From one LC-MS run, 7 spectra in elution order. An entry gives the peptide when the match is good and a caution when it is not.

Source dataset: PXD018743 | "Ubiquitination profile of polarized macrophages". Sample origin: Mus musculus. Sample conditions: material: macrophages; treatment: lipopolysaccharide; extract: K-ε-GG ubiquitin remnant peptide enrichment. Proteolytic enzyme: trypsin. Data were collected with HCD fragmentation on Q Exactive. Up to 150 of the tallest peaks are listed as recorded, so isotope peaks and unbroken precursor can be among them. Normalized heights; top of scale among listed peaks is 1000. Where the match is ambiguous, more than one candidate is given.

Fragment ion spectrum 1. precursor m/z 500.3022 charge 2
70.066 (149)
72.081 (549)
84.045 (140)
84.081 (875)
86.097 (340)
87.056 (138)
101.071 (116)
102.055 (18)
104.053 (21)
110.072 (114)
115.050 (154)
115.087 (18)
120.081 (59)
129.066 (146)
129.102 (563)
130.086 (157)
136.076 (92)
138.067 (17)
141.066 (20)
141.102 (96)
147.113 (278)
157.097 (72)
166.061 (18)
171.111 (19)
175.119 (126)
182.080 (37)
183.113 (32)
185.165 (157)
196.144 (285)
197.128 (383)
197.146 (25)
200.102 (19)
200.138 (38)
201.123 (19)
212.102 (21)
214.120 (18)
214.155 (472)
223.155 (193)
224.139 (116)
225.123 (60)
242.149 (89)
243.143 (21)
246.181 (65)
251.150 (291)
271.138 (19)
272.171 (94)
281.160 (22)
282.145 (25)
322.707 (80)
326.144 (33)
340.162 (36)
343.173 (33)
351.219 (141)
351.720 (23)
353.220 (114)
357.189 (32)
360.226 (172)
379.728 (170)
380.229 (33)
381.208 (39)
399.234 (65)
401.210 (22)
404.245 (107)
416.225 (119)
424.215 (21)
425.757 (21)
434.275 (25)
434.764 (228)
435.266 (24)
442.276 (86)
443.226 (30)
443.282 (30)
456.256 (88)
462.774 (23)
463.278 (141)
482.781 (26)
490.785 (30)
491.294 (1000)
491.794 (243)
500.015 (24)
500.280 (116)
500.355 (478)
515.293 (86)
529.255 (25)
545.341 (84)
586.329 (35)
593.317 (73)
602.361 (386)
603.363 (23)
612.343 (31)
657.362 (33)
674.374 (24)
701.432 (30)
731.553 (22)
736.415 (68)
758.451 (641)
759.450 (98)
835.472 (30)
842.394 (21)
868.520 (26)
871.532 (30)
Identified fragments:
m/z 147.11: y1
m/z 246.18: y2
m/z 360.23: y3
m/z 602.36: y4
m/z 701.43: y5
m/z 351.22: y5++
m/z 758.45: y6
m/z 379.73: y6++
m/z 871.53: y7
m/z 242.15: b2
m/z 129.10: y1-H2O
m/z 130.09: y1-NH3
m/z 224.14: b2-H2O
m/z 225.12: b2-NH3
m/z 281.16: b3-H2O
m/z 282.15: b3-NH3
m/z 381.21: b4-NH3
m/z 736.42: b6-H2O
m/z 835.47: b7-H2O
m/z 101.07: a1
m/z 214.16: a2
m/z 491.29: prec-H2O++
m/z 157.10: int GV
m/z 171.11: int IG
m/z 214.12: int NV
m/z 357.19: int K[GG]N
m/z 399.23: int GVK[GG]
m/z 456.26: int VK[GG]N
m/z 72.08: immonium V
m/z 84.05: immonium Q-NH3
m/z 84.08: immonium K-NH3
m/z 86.10: immonium L/I
m/z 87.06: immonium N
m/z 351.72: y5++ isotope
m/z 380.23: y6++ isotope
m/z 491.79: prec-H2O++ isotope
m/z 603.36: y4 isotope
m/z 759.45: y6 isotope
Shortlist:
- QIGVK[GG]NVK	very high
Modified residues: a diglycine remnant of ubiquitin on K5 | Molecular formula: C43H78N14O13 | Mass error: +2.6 ppm | Organism: Mus musculus

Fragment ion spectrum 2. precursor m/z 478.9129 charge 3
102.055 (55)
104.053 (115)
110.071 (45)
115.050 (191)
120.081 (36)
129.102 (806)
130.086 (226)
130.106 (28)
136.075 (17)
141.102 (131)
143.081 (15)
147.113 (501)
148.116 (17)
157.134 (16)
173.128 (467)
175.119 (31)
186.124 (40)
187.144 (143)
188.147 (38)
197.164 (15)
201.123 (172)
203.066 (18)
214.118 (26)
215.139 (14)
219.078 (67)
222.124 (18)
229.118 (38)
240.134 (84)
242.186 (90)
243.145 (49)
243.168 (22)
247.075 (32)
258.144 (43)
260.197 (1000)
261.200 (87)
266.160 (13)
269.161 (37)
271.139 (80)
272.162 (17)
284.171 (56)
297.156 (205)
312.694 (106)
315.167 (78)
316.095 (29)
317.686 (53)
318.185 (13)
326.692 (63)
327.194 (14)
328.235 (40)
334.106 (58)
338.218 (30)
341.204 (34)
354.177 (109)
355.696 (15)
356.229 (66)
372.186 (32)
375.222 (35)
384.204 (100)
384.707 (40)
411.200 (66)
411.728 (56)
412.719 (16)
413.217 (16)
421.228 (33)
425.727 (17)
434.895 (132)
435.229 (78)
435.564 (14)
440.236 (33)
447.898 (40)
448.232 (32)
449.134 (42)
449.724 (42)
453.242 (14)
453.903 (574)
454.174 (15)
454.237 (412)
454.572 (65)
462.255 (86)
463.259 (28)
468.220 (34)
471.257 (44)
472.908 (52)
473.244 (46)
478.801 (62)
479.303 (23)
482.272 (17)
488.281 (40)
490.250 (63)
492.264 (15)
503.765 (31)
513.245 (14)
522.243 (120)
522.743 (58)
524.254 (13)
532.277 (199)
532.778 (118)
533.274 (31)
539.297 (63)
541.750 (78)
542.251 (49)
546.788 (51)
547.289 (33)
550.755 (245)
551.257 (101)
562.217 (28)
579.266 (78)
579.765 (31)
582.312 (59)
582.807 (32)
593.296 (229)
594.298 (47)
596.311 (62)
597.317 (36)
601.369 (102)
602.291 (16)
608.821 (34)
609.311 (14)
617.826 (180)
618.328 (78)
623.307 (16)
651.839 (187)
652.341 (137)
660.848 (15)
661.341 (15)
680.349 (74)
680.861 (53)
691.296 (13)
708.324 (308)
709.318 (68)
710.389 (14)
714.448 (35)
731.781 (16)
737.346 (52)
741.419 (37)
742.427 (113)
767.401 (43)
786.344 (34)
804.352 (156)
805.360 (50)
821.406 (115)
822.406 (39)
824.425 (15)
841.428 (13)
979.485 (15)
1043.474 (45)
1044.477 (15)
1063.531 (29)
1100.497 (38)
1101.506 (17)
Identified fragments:
m/z 147.11: y1
m/z 260.20: y2
m/z 375.22: y3
m/z 462.26: y4
m/z 593.30: y5
m/z 297.16: y5++
m/z 708.32: y6
m/z 821.41: y7
m/z 1063.53: y8
m/z 532.28: y8++
m/z 258.14: b2
m/z 315.17: b3
m/z 372.19: b4
m/z 129.10: y1-H2O
m/z 130.09: y1-NH3
m/z 242.19: y2-H2O
m/z 243.17: y2-NH3
m/z 691.30: y6-NH3
m/z 240.13: b2-H2O
m/z 354.18: b4-H2O
m/z 596.31: b5-H2O
m/z 710.39: b6-NH3
m/z 355.70: b6-NH3++
m/z 824.43: b7-H2O
m/z 412.72: b7-H2O++
m/z 1043.47: b9-NH3
m/z 522.24: b9-NH3++
m/z 579.27: b10-H2O++
m/z 102.06: a1
m/z 472.91: prec-H2O+++
m/z 243.15: int KGG
m/z 316.10: int DMS-H2O
m/z 334.11: int DMS
m/z 449.13: int DMSD
m/z 471.26: int K[GG]LD
m/z 602.29: int K[GG]LDM
m/z 104.05: immonium M
m/z 130.11: y1-H2O isotope
m/z 148.12: y1 isotope
m/z 261.20: y2 isotope
m/z 413.22: b7-H2O++ isotope
m/z 463.26: y4 isotope
m/z 473.24: prec-H2O+++ isotope
m/z 522.74: b9-NH3++ isotope
m/z 532.78: y8++ isotope
m/z 579.77: b10-H2O++ isotope
m/z 594.30: y5 isotope
m/z 597.32: b5-H2O isotope
m/z 822.41: y7 isotope
m/z 1044.48: b9-NH3 isotope
Shortlist:
- EKGGK[GG]LDMSDLK	low
- EK[GG]GGKLDMSDLK	low

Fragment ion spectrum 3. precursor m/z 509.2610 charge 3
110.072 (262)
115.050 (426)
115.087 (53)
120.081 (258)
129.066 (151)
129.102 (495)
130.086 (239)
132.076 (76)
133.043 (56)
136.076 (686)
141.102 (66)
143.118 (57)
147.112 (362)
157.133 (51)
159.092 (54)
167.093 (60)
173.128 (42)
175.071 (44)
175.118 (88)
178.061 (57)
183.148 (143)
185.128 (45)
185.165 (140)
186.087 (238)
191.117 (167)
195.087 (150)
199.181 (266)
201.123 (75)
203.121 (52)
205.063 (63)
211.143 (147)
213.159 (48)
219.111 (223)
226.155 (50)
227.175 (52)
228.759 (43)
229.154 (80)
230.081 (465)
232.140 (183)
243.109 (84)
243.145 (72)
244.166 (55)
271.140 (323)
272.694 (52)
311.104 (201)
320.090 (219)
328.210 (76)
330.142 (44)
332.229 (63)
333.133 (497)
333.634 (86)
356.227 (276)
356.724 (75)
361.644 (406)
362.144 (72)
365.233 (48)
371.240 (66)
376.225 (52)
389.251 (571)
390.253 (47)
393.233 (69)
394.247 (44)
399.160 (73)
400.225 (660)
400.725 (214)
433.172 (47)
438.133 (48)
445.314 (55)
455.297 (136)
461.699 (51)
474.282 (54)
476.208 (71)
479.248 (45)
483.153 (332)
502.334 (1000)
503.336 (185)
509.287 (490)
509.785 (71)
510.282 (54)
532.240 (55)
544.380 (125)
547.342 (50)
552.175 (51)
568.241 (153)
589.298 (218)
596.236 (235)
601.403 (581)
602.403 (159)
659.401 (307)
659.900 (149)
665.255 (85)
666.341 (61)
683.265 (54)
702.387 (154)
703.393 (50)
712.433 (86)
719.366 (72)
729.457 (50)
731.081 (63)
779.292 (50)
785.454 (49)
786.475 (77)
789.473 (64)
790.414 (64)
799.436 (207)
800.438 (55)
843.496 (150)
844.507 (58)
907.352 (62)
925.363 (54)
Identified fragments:
m/z 147.11: y1
m/z 389.25: y2
m/z 502.33: y3
m/z 601.40: y4
m/z 729.46: y5
m/z 365.23: y5++
m/z 786.48: y6
m/z 843.50: y7
m/z 311.10: b2
m/z 483.15: b4
m/z 596.24: b5
m/z 683.27: b6
m/z 925.36: b9
m/z 129.10: y1-H2O
m/z 130.09: y1-NH3
m/z 371.24: y2-H2O
m/z 712.43: y5-NH3
m/z 356.72: y5-NH3++
m/z 532.24: b5-CH4SO
m/z 665.26: b6-H2O
m/z 779.29: b8-H2O
m/z 907.35: b9-H2O
m/z 568.24: a5
m/z 243.11: int GGQ
m/z 320.09: int M[Oxidation]GD
m/z 330.14: int SGGQ
m/z 433.17: int M[Oxidation]GDL
m/z 455.30: int VLK[GG]
m/z 136.08: immonium Y
m/z 390.25: y2 isotope
m/z 503.34: y3 isotope
m/z 602.40: y4 isotope
m/z 844.51: y7 isotope
Shortlist:
- YM[Oxidation]GDLSGGQVLK[GG]K	very high
Modified residues: oxidation on M2 and a diglycine remnant of ubiquitin on K12 | Molecular formula: C65H108N18O22S | Mass error: +0.4 ppm | Organism: Mus musculus

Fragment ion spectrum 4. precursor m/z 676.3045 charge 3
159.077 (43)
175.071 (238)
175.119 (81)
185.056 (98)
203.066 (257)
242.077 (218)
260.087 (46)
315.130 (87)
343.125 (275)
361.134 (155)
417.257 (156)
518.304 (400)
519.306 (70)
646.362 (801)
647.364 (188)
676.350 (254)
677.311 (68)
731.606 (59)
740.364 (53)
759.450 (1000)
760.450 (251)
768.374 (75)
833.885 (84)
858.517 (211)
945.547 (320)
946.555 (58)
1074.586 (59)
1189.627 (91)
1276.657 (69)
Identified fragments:
m/z 175.12: y1
m/z 417.26: y2
m/z 518.30: y3
m/z 646.36: y4
m/z 759.45: y5
m/z 858.52: y6
m/z 945.55: y7
m/z 1074.59: y8
m/z 1189.63: y9
m/z 1276.66: y10
m/z 768.37: y13++
m/z 833.89: y14++
m/z 203.07: b2
m/z 260.09: b3
m/z 361.13: b4
m/z 185.06: b2-H2O
m/z 242.08: b3-H2O
m/z 343.13: b4-H2O
m/z 175.07: a2
m/z 159.08: int GT
m/z 519.31: y3 isotope
m/z 647.36: y4 isotope
m/z 760.45: y5 isotope
m/z 946.56: y7 isotope
Shortlist:
- DSGTMGSDSDESVIQTK[GG]R	very high
Modified residues: a diglycine remnant of ubiquitin on K17 | Molecular formula: C78H131N25O36S | Mass error: +0.4 ppm | Organism: Mus musculus

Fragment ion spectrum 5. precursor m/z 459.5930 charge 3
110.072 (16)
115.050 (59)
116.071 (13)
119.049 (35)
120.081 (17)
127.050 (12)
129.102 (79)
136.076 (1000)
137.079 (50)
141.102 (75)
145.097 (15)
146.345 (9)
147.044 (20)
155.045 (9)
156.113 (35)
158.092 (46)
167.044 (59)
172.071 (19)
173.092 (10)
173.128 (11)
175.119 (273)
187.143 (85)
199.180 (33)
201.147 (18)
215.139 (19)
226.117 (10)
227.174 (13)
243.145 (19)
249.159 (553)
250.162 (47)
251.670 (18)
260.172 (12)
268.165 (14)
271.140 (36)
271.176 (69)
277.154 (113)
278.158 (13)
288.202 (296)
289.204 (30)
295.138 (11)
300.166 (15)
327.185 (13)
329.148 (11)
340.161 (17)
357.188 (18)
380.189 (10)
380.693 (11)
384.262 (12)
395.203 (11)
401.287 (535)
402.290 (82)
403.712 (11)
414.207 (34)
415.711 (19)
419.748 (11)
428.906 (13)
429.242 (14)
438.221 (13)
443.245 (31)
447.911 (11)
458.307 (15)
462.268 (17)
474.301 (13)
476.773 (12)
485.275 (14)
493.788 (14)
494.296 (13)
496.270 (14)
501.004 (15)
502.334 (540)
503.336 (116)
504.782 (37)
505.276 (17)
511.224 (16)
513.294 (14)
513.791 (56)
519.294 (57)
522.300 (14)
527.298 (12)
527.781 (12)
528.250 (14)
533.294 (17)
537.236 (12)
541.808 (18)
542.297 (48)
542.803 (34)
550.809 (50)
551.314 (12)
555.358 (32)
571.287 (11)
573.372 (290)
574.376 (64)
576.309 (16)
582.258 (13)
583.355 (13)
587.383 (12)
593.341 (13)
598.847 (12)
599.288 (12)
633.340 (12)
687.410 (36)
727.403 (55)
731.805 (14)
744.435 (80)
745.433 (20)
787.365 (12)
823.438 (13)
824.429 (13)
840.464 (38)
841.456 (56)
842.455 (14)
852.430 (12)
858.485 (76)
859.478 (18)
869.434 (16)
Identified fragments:
m/z 175.12: y1
m/z 288.20: y2
m/z 401.29: y3
m/z 201.15: y3++
m/z 502.33: y4
m/z 251.67: y4++
m/z 573.37: y5
m/z 687.41: y6
m/z 744.44: y7
m/z 858.49: y8
m/z 550.81: y9++
m/z 277.15: b2
m/z 519.29: b3
m/z 633.34: b4
m/z 438.22: b7++
m/z 158.09: y1-NH3
m/z 271.18: y2-NH3
m/z 384.26: y3-NH3
m/z 555.36: y5-H2O
m/z 727.40: y7-NH3
m/z 840.46: y8-H2O
m/z 841.46: y8-NH3
m/z 541.81: y9-H2O++
m/z 542.30: y9-NH3++
m/z 787.37: b6-NH3
m/z 249.16: a2
m/z 145.10: int AT-CO
m/z 172.07: int NG
m/z 173.09: int AT
m/z 187.14: int TL-CO
m/z 199.18: int LL-CO
m/z 215.14: int TL
m/z 227.17: int LL
m/z 357.19: int K[GG]N
m/z 414.21: int K[GG]NG
m/z 528.25: int K[GG]NGN
m/z 136.08: immonium Y
m/z 137.08: immonium Y isotope
m/z 250.16: a2 isotope
m/z 278.16: b2 isotope
m/z 289.20: y2 isotope
m/z 402.29: y3 isotope
m/z 503.34: y4 isotope
m/z 542.80: y9-NH3++ isotope
m/z 551.31: y9++ isotope
m/z 574.38: y5 isotope
m/z 745.43: y7 isotope
m/z 842.46: y8-NH3 isotope
Shortlist:
- YLK[GG]NGNATLLR	very high
Modified residues: a diglycine remnant of ubiquitin on K3 | Molecular formula: C60H101N19O18 | Mass error: -0.0 ppm

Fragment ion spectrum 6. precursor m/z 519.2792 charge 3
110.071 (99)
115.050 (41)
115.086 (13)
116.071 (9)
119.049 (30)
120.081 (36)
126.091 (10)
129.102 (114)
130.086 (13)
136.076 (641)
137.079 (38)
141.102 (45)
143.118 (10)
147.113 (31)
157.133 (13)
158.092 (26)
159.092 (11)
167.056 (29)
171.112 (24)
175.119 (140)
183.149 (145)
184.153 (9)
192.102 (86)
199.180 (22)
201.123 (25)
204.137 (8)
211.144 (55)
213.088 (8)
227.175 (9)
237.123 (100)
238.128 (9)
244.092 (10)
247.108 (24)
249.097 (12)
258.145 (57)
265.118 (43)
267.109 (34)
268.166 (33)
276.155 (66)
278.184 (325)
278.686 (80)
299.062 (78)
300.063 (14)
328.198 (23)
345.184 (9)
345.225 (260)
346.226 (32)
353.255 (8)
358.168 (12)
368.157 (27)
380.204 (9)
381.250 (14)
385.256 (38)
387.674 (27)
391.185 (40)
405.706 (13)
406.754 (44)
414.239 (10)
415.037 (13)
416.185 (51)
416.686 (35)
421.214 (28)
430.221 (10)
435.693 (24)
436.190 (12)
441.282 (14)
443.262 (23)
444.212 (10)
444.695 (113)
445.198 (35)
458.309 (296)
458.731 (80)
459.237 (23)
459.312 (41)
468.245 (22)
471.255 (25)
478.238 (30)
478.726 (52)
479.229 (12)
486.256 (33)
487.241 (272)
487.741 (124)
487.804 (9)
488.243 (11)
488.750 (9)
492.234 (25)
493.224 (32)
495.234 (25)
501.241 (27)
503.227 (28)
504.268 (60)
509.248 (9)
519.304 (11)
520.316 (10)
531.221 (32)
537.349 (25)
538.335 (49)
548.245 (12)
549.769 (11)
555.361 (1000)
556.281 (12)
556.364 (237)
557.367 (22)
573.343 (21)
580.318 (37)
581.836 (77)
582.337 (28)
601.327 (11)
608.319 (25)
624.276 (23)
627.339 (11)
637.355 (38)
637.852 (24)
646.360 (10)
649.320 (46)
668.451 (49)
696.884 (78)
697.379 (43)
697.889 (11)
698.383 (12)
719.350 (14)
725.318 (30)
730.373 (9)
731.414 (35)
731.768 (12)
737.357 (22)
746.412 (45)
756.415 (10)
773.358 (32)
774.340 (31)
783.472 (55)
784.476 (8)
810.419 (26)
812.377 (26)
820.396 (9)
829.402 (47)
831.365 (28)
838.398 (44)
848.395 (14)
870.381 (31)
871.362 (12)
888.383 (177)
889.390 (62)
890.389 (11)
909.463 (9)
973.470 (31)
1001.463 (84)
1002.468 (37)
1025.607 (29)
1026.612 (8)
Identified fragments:
m/z 175.12: y1
m/z 345.23: y3
m/z 458.31: y4
m/z 555.36: y5
m/z 278.18: y5++
m/z 668.45: y6
m/z 783.47: y7
m/z 1025.61: y8
m/z 581.84: y9++
m/z 646.36: y10++
m/z 696.88: y11++
m/z 265.12: b2
m/z 531.22: b4
m/z 773.36: b5
m/z 888.38: b6
m/z 444.70: b6++
m/z 1001.46: b7
m/z 501.24: b7++
m/z 549.77: b8++
m/z 158.09: y1-NH3
m/z 328.20: y3-NH3
m/z 441.28: y4-NH3
m/z 538.34: y5-NH3
m/z 637.36: y10-H2O++
m/z 247.11: b2-H2O
m/z 870.38: b6-H2O
m/z 871.36: b6-NH3
m/z 435.69: b6-H2O++
m/z 492.23: b7-H2O++
m/z 237.12: a2
m/z 503.23: a4
m/z 973.47: a7
m/z 143.12: int LG-CO
m/z 171.11: int LG
m/z 183.15: int IP-CO
m/z 211.14: int IP
m/z 249.10: int EH-H2O
m/z 267.11: int EH
m/z 268.17: int PLG
m/z 368.16: int TEH
m/z 380.20: int HK[GG]
m/z 381.25: int IPLG
m/z 471.26: int K[GG]DI
m/z 495.23: int HK[GG]D
m/z 509.25: int EHK[GG]
m/z 608.32: int HK[GG]DI
m/z 624.28: int EHK[GG]D
m/z 110.07: immonium H
m/z 136.08: immonium Y
m/z 137.08: immonium Y isotope
m/z 184.15: int IP-CO isotope
m/z 238.13: a2 isotope
m/z 278.69: y5++ isotope
m/z 346.23: y3 isotope
m/z 445.20: b6++ isotope
m/z 459.31: y4 isotope
m/z 556.36: y5 isotope
m/z 557.37: y5 2nd isotope
m/z 582.34: y9++ isotope
m/z 637.85: y10-H2O++ isotope
m/z 697.38: y11++ isotope
m/z 784.48: y7 isotope
m/z 889.39: b6 isotope
m/z 890.39: b6 2nd isotope
m/z 1002.47: b7 isotope
m/z 1026.61: y8 isotope
Shortlist:
- YTEHK[GG]DIPLGIR	very high
Modified residues: a diglycine remnant of ubiquitin on K5 | Molecular formula: C69H110N20O21 | Mass error: +0.2 ppm | Organism: Mus musculus

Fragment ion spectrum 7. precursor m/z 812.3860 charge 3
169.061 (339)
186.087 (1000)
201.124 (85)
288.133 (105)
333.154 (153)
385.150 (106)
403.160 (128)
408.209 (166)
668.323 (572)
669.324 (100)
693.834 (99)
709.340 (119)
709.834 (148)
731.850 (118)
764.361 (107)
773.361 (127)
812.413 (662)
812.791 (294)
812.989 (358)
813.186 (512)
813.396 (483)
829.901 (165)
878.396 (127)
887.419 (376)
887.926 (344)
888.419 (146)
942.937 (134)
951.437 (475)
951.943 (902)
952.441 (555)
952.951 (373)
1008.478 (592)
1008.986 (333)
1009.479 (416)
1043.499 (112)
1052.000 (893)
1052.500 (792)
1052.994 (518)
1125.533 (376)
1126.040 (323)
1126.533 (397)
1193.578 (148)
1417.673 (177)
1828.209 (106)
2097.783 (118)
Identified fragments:
m/z 408.21: y4
m/z 668.32: y6
m/z 951.44: y9
m/z 1193.58: y10
m/z 1417.67: y12
m/z 709.34: y12++
m/z 773.36: y13++
m/z 829.90: y14++
m/z 887.42: y15++
m/z 951.94: y16++
m/z 1008.48: y17++
m/z 1052.00: y18++
m/z 1125.53: y19++
m/z 186.09: b2
m/z 333.15: b3
m/z 764.36: y13-H2O++
m/z 942.94: y16-H2O++
m/z 169.06: b2-NH3
m/z 403.16: b4-NH3
m/z 201.12: int SL
m/z 669.32: y6 isotope
m/z 887.93: y15++ isotope
m/z 952.44: y16++ isotope
m/z 952.95: y16++ 2nd isotope
m/z 1008.99: y17++ isotope
m/z 1009.48: y17++ 2nd isotope
m/z 1052.50: y18++ isotope
m/z 1052.99: y18++ 2nd isotope
m/z 1126.04: y19++ isotope
m/z 1126.53: y19++ 2nd isotope
Shortlist:
- ANFSLEDIQHSK[GG]GPEPYSSSK	very high
Modified residues: a diglycine remnant of ubiquitin on K12 | Molecular formula: C105H159N29O38 | Mass error: -1.6 ppm | Organism: Mus musculus